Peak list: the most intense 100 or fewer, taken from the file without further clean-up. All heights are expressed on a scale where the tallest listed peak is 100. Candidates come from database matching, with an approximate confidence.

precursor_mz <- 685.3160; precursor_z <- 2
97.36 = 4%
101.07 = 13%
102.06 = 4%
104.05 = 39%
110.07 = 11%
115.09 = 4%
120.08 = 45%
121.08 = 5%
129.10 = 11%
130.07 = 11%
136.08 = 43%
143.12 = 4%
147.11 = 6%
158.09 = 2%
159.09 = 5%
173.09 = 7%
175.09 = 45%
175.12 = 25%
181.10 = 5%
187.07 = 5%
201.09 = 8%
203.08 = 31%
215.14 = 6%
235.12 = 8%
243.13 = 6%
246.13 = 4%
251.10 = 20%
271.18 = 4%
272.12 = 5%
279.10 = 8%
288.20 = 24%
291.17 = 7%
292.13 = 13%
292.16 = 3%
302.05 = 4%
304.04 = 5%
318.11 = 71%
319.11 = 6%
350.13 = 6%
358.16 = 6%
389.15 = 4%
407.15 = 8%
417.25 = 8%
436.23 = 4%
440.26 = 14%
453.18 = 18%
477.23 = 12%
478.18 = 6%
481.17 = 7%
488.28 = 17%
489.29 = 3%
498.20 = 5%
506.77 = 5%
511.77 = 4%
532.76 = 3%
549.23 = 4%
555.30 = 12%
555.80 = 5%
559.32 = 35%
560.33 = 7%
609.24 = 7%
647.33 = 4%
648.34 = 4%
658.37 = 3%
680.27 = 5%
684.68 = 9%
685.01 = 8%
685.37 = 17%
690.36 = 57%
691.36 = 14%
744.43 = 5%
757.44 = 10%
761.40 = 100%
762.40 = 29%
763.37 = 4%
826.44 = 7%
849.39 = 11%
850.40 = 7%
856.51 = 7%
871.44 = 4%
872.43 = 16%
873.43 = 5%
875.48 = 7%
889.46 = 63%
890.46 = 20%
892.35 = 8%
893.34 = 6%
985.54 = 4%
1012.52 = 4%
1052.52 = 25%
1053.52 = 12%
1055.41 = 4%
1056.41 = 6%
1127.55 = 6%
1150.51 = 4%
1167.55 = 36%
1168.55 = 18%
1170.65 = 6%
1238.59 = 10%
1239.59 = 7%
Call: MADYQAMAAELR
Conf.: firm
Elemental formula: C57H92N16O19S2
Calculated monoisotopic mass: 1368.6166 Da
Error: +0.6 ppm
Bonds covered: 11 of 11
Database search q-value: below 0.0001
Protein match: Histidine--tRNA ligase (hisS, A1B3C5)
Protein positions: 396-407
Species: Paracoccus denitrificans
Labelled peaks: 175.12 y1, 288.20 y2, 417.25 y3, 488.28 y4, 559.32 y5, 690.36 y6, 761.40 y7, 889.46 y8, 1052.52 y9, 1167.55 y10, 1238.59 y11, 203.08 b2, 318.11 b3, 481.17 b4, 609.24 b5, 680.27 b6, 158.09 y1-NH3, 271.18 y2-NH3, 872.43 y8-NH3, 436.23 y8-H2O 2+, 1150.51 y10-NH3, 175.09 a2, 453.18 a4, 173.09 internal-AE-CO, 187.07 internal-AD, 201.09 internal-AE, 215.14 internal-EL-CO, 243.13 internal-EL, 251.10 internal-DY-CO, 272.12 internal-AAE, 279.10 internal-DY, 292.13 internal-YQ, 350.13 internal-ADY, 407.15 internal-DYQ, 101.07 imm. Q, 102.06 imm. E, 104.05 imm. M, 136.08 imm. Y, 319.11 b3 13C, 489.29 y4 13C, 560.33 y5 13C, 691.36 y6 13C, 762.40 y7 13C, 873.43 y8-NH3 13C, 890.46 y8 13C, 1053.52 y9 13C, 1168.55 y10 13C, 1239.59 y11 13C

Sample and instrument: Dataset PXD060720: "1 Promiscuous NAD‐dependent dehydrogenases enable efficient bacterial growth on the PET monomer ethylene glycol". Species sampled: Paracoccus denitrificans SD1. Conditions of this sample: material: cells. Protease for the digest: trypsin. MS2 spectra: HCD, acquired on Orbitrap Exploris 480.